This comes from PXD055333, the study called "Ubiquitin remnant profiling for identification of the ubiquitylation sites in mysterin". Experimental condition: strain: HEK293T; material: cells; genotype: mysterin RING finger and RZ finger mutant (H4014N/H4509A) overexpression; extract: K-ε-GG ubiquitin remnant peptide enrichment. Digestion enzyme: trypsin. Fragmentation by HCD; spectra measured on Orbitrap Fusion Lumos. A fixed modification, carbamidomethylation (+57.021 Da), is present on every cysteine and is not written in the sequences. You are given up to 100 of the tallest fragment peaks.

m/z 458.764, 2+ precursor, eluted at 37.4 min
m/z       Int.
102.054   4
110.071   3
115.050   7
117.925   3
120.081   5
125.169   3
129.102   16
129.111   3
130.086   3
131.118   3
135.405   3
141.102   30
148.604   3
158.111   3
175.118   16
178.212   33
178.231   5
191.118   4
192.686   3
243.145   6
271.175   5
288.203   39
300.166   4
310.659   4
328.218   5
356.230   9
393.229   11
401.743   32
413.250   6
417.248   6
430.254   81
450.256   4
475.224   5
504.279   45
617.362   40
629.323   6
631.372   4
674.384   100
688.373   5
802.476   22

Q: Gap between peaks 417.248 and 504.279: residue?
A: For a gap of 87.031, the match is serine (S), with residue mass 87.032.

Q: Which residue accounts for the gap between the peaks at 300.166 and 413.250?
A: Observed difference: 113.084. Matching residue: leucine or isoleucine (L/I). Residue mass: 113.084.

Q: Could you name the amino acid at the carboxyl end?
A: Arginine [R].

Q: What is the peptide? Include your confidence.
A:
1. K(gg)GLSELR [0.99]

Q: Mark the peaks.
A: 102.054 -> E immonium | 175.118 -> y1+ | 271.175 -> y2-NH3+ | 288.203 -> y2+ | 300.166 -> b2+ | 413.250 -> b3+ | 417.248 -> y3+ | 450.256 -> p-NH3++ | 504.279 -> y4+ | 617.362 -> y5+ | 629.323 -> b5+ | 674.384 -> y6+

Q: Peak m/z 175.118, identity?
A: The ion observed at m/z 175.118 is y1+. It represents the last residue (R), charge 1+.